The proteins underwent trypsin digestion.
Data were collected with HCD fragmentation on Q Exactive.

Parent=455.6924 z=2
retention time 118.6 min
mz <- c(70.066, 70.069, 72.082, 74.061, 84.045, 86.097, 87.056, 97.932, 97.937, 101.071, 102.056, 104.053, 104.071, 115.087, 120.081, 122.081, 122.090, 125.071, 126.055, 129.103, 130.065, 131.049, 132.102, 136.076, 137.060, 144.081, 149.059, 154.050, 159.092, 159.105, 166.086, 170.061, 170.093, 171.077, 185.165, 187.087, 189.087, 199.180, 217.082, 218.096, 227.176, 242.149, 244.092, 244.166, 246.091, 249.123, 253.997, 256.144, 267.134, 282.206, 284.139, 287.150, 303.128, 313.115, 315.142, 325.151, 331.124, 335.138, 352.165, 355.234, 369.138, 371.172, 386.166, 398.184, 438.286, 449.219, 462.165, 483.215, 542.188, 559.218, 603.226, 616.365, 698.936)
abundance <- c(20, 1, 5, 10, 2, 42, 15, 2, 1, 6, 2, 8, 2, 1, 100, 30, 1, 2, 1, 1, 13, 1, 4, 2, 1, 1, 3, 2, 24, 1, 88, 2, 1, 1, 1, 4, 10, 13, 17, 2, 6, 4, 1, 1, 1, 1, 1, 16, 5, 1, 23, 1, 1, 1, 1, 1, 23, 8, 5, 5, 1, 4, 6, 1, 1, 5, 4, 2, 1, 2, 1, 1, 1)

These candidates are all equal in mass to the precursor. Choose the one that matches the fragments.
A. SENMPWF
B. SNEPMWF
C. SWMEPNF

Choice A, SENMPWF.

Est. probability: 95%
Peak annotations: 70.066 immonium P; 84.045 immonium E-H2O; 87.056 immonium N; 102.056 immonium E; 104.053 immonium M; 120.081 immonium F; 159.092 immonium W; 166.086 y1; 189.087 a2; 217.082 b2; 218.096 NM-CO internal; 244.092 EN internal; 246.091 NM internal; 256.144 PW-CO internal; 284.139 PW internal; 303.128 a3; 313.115 b3-H2O; 331.124 b3; 352.165 y2; 449.219 y3; 462.165 b4; 542.188 b5-NH3; 559.218 b5